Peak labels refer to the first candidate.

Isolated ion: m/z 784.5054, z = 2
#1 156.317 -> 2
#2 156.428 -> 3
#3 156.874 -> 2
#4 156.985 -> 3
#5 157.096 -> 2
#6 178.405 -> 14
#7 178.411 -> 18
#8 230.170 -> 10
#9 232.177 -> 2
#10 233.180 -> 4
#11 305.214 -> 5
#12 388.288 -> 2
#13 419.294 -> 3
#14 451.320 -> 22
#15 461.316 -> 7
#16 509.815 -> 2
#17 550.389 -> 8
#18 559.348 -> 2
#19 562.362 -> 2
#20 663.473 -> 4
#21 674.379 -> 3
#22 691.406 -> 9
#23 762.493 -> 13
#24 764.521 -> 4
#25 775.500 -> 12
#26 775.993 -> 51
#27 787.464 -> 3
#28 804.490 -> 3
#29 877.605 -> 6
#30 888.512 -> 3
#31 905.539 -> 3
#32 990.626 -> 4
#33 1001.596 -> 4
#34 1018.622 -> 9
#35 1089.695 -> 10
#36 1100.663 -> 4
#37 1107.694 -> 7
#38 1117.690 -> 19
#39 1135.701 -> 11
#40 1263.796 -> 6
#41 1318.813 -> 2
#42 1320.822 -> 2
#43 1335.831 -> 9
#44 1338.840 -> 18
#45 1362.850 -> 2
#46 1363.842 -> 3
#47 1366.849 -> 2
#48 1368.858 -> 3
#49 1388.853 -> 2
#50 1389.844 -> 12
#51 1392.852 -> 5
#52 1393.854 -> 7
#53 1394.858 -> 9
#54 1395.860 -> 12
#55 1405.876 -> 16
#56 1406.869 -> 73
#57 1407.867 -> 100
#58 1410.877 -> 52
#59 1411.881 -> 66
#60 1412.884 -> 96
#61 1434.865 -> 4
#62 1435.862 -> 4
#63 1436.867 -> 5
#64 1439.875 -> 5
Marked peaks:
451.320 → y1 +K[TMTpro]
550.389 → y2 +V
663.473 → y3 +I
764.521 → y4 +T
877.605 → y5 +I
1107.694 → y7 +TE
461.316 → b1 +[TMTpro]-R
562.362 → b2 +T
691.406 → b3 +E
804.490 → b4 +I
905.539 → b5 +T
1018.622 → b6 +I
509.815 → b6²⁺
1117.690 → b7 +V
559.348 → b7²⁺
674.379 → b3-NH3
787.464 → b4-NH3
888.512 → b5-NH3
1001.596 → b6-NH3
1100.663 → b7-NH3
990.626 → a6
1089.695 → a7
775.500 → parent-H2O²⁺
775.993 → parent-NH3²⁺
305.214 → tag ion
Possible sequences:
* [TMTpro]-RTEITIVK[TMTpro] [0.99]
Mods: a TMTpro tag on the N-terminus and a TMTpro tag on K8
Calculated monoisotopic mass: 1566.9954 Da
Matched intensity: 25%
Bonds covered: 7 of 7
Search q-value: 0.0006
Organism: Homo sapiens
Measured neutral mass: 1566.996 Da
Order not shown by the fragments: none

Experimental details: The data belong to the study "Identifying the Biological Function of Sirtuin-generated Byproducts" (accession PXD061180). Material from Homo sapiens was analysed. Sample conditions: strain: HCT116; material: cell lysate; extract: soluble fraction after 48-58 °C heat gradient; multiplexed treatments: water control, O-acetyl-ADP-ribose, ADP-ribose, nicotinamide, NAD, AMP (1 mM each). Proteolysis was carried out with trypsin. The measurements used Orbitrap Fusion Lumos as the mass spectrometer and HCD for fragmentation.